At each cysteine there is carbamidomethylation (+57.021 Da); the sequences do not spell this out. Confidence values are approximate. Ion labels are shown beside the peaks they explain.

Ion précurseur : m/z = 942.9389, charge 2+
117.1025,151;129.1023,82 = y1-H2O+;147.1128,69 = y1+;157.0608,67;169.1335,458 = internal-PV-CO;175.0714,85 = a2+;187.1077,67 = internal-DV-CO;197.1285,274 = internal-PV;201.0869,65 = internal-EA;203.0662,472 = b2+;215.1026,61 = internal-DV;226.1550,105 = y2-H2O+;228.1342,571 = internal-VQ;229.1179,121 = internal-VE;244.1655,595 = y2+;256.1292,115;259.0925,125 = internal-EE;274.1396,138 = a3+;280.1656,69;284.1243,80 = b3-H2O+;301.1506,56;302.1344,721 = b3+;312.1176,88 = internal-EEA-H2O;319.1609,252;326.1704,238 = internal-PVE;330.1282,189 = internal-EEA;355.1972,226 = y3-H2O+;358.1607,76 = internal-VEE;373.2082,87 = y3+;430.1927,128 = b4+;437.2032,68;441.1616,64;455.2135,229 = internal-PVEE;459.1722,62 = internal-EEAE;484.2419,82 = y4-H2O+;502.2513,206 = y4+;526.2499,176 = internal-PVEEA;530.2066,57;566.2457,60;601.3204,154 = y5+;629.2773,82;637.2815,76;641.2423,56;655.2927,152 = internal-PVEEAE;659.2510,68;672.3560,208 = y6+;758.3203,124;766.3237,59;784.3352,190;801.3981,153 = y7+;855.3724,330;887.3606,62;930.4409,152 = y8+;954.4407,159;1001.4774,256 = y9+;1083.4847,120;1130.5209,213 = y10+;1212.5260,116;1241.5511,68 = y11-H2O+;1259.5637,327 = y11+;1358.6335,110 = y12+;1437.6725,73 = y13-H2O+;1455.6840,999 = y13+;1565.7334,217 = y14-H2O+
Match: SDVQPVEEAEEAVEEPK
Confidence in the match: 99%
Modifications: none; Theoretical neutral mass: 1883.8636 Da; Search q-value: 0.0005; Precursor neutral mass: 1883.863 Da; Stretches of unproven order: S1-D2

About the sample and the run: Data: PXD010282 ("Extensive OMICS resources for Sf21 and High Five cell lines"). The study's record names Spodoptera frugiperda and Trichoplusia ni. Sample details: strain: Sf21; material: cells; extract: tryptic peptides, high pH reversed-phase prefractionated; method: MaxQuant Andromeda peak list, HCD FTMS. The protease used was trypsin. Fragment m/z values are singly charged equivalents where a charge could be assigned, and as recorded otherwise.